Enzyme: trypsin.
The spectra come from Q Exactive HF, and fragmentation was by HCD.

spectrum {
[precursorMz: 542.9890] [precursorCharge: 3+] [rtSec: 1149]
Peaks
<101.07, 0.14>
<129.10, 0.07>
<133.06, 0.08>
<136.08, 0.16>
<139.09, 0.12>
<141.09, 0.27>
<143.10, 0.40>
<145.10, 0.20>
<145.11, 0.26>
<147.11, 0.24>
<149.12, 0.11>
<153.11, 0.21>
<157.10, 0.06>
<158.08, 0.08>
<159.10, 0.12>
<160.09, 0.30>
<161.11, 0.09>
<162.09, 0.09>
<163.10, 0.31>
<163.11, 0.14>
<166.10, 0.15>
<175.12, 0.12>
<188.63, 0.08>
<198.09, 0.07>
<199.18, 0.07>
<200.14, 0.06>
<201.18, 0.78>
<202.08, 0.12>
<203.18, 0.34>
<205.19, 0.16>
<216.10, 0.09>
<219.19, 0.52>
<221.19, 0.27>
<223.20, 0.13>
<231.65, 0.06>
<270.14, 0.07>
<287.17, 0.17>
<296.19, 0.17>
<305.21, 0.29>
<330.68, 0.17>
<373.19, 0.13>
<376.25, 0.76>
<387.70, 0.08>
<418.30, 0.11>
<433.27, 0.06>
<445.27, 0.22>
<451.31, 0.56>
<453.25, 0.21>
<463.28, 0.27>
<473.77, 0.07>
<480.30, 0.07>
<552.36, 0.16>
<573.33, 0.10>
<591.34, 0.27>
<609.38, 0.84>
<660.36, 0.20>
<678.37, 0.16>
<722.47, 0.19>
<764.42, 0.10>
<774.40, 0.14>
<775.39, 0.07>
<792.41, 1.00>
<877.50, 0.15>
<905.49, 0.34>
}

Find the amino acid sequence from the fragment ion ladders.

The 3+ precursor ion, m/z 542.9890, has neutral mass 1625.945 Da.

y ions in order from the C-terminus, measured from water plus a proton (19.018):
y1 451.31: +432.29 = K(+304.21)
y2 552.36: +101.05 = T
y3 609.38: +57.02 = G
y4 722.47: +113.09 = L/I
Final y -> MH+: 904.48 = an unresolved gap

With a proton (1.007) as the starting point, the b ladder from the N-terminus reads:
b1 376.25: +375.24 = A with the terminal +304.21
b2 463.28: +87.03 = S
b4 678.37: +215.09 = maybe N + T, or Q + S; order not shown
b5 792.41: +114.04 = N
b6 905.49: +113.08 = L/I

Sequence with mass gaps: [+304.2054]-AS{215.09}NLLGTK[+304.2054]. L stands for leucine or isoleucine, which have the same mass.

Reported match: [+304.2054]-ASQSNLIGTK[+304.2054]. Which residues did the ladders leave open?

215.09 Da is QS, whose residues add up to 215.091.
Peptide mass: 1625.956 Da (calculated).

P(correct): 0.99
Labelled peaks: 101.07 = Q immonium, 198.09 = internal SQ-H2O, 202.08 = internal SN, 216.10 = internal SQ, 296.19 = y3-H2O++, 305.21 = whole tag, 376.25 = b1, 445.27 = b2-H2O, 451.31 = y1, 463.28 = b2, 552.36 = y2, 573.33 = b3-H2O, 609.38 = y3, 660.36 = b4-H2O, 678.37 = b4, 722.47 = y4, 764.42 = a5, 774.40 = b5-H2O, 775.39 = b5-NH3, 792.41 = b5, 877.50 = a6, 905.49 = b6